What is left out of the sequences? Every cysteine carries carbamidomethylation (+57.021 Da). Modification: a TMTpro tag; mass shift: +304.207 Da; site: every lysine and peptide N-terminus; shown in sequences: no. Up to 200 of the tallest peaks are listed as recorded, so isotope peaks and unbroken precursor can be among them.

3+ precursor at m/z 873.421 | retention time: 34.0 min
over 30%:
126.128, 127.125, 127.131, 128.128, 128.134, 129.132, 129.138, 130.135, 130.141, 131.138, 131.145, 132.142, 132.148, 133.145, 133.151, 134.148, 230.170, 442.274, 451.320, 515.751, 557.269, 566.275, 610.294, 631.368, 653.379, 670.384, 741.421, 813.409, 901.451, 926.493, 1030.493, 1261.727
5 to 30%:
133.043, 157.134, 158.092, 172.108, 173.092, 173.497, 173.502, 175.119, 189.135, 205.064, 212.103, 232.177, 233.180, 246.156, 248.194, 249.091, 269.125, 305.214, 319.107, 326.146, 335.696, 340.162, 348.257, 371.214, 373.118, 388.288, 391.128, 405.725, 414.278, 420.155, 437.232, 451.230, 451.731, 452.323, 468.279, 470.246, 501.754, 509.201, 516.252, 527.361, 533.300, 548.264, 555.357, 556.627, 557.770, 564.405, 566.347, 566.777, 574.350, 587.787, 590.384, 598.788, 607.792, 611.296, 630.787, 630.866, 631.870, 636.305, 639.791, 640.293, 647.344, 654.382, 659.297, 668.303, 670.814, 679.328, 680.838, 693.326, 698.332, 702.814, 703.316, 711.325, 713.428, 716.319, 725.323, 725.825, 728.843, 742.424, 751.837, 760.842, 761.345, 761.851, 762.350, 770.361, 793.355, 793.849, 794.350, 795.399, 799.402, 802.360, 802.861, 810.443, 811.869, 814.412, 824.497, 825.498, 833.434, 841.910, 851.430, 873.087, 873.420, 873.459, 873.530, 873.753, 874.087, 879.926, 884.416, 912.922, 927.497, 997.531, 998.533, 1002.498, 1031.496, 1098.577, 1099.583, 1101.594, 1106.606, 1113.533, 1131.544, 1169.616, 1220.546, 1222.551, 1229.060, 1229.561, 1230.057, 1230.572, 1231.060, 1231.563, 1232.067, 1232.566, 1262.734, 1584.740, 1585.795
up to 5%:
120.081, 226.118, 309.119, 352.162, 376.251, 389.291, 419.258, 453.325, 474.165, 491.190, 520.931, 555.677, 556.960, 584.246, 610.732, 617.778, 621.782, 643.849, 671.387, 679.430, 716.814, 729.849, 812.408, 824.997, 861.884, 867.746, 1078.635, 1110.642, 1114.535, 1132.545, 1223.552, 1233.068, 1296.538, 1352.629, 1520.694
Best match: HLDACETM[+15.9949]GNATAICSDK - 0.99
Chemical formula: C94[13C]14H178N26[15N]4O38S3
Theoretical neutral mass: 2617.2432 Da
Explained intensity: 71%
Ions assigned:
y1: 451.320
y2: 566.347
y3: 653.379
y4: 813.409
y5: 926.493
y6: 997.531
y7: 1098.577
y8: 1169.616
b1: 442.274
b2: 555.357
b3: 670.384
b3++: 335.696
b4: 741.421
b4++: 371.214
b5: 901.451
b5++: 451.230
b6: 1030.493
b6++: 515.751
b7: 1131.544
b7++: 566.275
b8++: 639.791
b9++: 668.303
b10++: 725.323
b11++: 760.842
y4-H2O: 795.399
b7-H2O: 1113.533
b7-H2O++: 557.269
b8-H2O++: 630.787
b9-H2O++: 659.297
b10-H2O++: 716.319
b11-H2O++: 751.837
b12-H2O++: 802.360
a1: 414.278
a2: 527.361
a4: 713.428
a5: 873.459
a6: 1002.498
parent-NH3+++: 867.746
parent+++: 873.420
int(AT): 173.092
int(M[+15.9949]G): 205.064
int(TM[+15.9949]): 249.091
int(M[+15.9949]GN): 319.107
int(CET-H2O): 373.118
int(CET): 391.128
int(TM[+15.9949]GN): 420.155
immonium C(cam): 133.043
cleaved tag: 305.214
reporter ion: 126.128
reporter ion: 127.125
reporter ion: 127.131
reporter ion: 128.128
reporter ion: 128.134
reporter ion: 129.132
reporter ion: 129.138
reporter ion: 130.135
reporter ion: 130.141
reporter ion: 131.138
reporter ion: 131.145
reporter ion: 132.142
reporter ion: 132.148
reporter ion: 133.145
reporter ion: 133.151
reporter ion: 134.148
b5++ M+1: 451.731
y1 M+1: 452.323
y1 M+2: 453.325
b6++ M+1: 516.252
b7-H2O++ M+1: 557.770
b7++ M+1: 566.777
b8++ M+1: 640.293
y3 M+1: 654.382
b3 M+1: 671.387
b10++ M+1: 725.825
b4 M+1: 742.424
b11++ M+1: 761.345
b11++ M+2: 761.851
b11++ M+3: 762.350
b12-H2O++ M+1: 802.861
y4 M+1: 814.412
parent+++ M+1: 873.753
parent+++ M+2: 874.087
y5 M+1: 927.497
y6 M+1: 998.533
b6 M+1: 1031.496
y7 M+1: 1099.583
b7-H2O M+1: 1114.535
b7 M+1: 1132.545

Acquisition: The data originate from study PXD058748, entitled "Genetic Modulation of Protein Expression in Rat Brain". Source organism: Rattus norvegicus. Conditions of this sample: material: whole brain. Protease used: trypsin. Note that the data were acquired on Orbitrap Fusion with HCD fragmentation.